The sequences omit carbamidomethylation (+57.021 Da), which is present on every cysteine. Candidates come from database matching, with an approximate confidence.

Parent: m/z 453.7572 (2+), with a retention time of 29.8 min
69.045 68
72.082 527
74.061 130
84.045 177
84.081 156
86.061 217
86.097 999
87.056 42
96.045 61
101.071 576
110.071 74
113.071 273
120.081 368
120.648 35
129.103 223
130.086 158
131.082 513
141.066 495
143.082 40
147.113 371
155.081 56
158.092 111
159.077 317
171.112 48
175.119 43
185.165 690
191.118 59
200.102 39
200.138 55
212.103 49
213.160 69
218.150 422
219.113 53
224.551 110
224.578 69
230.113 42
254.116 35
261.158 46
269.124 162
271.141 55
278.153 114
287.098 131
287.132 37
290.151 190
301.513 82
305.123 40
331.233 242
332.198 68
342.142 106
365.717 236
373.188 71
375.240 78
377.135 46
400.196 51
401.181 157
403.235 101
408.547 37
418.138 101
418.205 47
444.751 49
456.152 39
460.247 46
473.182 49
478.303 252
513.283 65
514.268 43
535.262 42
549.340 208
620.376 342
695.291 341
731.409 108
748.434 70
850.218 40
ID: GTQAAFLAK
Match probability: 99%
Modified residues: none; Calculated mass: 905.4971 Da; Mass error: +3.1 ppm; Backbone bonds with an ion: 7 of 8; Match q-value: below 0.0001; Protein match: Adenylate kinase (adk, A0ABY6IA72); Organism: Streptomyces peucetius
Ion assignments: Imm-L/I at 86.097; Imm-Q at 101.071; a2 at 131.082; b2-18 at 141.066; y2 at 218.150; y1 at 147.113; Imm-F at 120.081; y6 at 620.376; b2 at 159.077; y4 at 478.303; y3 at 331.233; y1-18 at 129.103; y5 at 549.340; int. AAF at 290.151; Imm-Q-17 at 84.045; b3-18 at 269.124; y1-17 at 130.086; Imm-K-17 at 84.081; Imm-T at 74.061; y7-17 at 731.409; int. AAFL at 403.235; y7 at 748.434; int. AFL at 332.198; int. AF-28 at 191.118; y2-18 at 200.138; int. QAA at 271.141; int. AF at 219.113; int. TQ-18 at 212.103; precursor-18^2 at 444.751; int. QAAF at 418.205; int. FL at 261.158; int. TQ at 230.113; int. AA at 143.082; int. QA at 200.102; b3 at 287.132

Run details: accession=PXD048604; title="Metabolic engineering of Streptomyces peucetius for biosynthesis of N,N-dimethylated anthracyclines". Sample organism: Streptomyces peucetius subsp. caesius. Protease: trypsin. Instrument used: Q Exactive HF. Fragmentation used: HCD.